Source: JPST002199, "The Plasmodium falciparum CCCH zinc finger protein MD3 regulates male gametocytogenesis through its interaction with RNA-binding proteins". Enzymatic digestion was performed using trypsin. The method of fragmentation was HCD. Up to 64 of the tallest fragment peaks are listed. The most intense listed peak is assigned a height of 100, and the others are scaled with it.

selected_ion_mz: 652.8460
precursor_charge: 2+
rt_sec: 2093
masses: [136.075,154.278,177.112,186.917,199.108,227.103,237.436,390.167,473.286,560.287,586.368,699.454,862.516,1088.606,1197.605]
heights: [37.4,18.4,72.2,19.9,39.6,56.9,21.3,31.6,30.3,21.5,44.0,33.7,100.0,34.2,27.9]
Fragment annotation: 473.29 y(4) | 586.37 y(5) +L | 699.45 y(6) +L | 862.52 y(7) +Y | 1088.61 y(9) +PE | 199.11 int(PE-CO) | 227.10 int(PE) | 390.17 int(PEY) | 136.08 Y immonium
Ranking:
  TDPEYLLLGQR, secure, 99%
Calculated mass: 1303.6772 Da; Error: +0.2 ppm; Specificity: one end was not made by the enzyme; Order taken from the database: T1-D2, P3-E4, L8-R11